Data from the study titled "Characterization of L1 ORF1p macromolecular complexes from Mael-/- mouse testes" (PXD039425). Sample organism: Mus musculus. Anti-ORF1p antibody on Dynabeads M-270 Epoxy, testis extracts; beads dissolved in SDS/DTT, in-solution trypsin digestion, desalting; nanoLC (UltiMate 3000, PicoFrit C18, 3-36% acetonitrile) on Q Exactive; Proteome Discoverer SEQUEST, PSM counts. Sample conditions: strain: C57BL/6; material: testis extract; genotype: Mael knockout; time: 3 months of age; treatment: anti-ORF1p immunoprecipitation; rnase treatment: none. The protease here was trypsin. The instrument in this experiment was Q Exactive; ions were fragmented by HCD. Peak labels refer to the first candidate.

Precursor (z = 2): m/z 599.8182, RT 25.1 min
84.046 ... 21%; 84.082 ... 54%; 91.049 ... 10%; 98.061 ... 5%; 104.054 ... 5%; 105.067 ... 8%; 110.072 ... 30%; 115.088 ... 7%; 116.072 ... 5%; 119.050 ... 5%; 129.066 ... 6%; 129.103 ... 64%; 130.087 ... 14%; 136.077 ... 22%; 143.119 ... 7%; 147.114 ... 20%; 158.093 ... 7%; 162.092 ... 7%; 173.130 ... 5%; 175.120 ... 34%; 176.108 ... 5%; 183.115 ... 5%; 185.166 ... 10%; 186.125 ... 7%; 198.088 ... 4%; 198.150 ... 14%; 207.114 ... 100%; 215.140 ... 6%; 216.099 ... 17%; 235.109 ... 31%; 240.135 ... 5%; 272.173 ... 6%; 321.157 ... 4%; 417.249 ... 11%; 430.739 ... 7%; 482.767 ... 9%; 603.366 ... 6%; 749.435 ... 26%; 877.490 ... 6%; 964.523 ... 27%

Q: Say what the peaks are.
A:
175.120  y1 +R
417.249  y3 +LE
749.435  y6 +FGK
877.490  y7 +Q
964.523  y8 +S
482.767  y8(2+)
235.109  b2 +SF
158.093  y1-17
430.739  y7-17(2+)
207.114  a2
186.125  int GK
198.088  int SQ-18
216.099  int SQ
84.046  E-18 immonium
84.082  K-17 immonium

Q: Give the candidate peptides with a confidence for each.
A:
  SFSQFGKLER, probability 0.99